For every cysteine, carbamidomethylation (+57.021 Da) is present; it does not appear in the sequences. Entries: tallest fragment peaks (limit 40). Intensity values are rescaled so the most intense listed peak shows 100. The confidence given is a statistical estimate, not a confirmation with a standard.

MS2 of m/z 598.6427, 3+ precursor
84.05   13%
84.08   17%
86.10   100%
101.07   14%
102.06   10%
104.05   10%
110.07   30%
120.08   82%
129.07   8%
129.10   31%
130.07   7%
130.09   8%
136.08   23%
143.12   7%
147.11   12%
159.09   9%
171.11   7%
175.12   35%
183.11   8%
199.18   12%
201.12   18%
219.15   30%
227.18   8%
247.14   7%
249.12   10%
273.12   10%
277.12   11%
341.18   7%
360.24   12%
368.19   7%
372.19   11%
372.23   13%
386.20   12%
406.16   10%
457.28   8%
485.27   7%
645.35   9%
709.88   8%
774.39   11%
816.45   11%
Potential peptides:
- VFEEFVQGDAEVLRR - probable
Calculated mass: 1792.9108 Da; Precursor error: -2.5 ppm; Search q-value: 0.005; Protein's organism: Felis catus; Observed mass: 1792.906 Da
Peak annotations: 84.05 imm(E-18); 86.10 imm(L/I); 101.07 imm(Q); 102.06 imm(E); 120.08 imm(F); 175.12 y1; 219.15 a2; 247.14 b2; 249.12 int. FE-28; 277.12 int. FE; 372.23 y6^2; 406.16 int. FEE; 645.35 y11^2; 709.88 y12^2; 774.39 y13^2

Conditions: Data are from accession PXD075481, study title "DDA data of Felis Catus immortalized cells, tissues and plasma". Sample organism: Felis catus. Sample details: material: brain tissue; health: healthy. The protease here was trypsin. MS2 spectra: HCD, acquired on Q Exactive HF.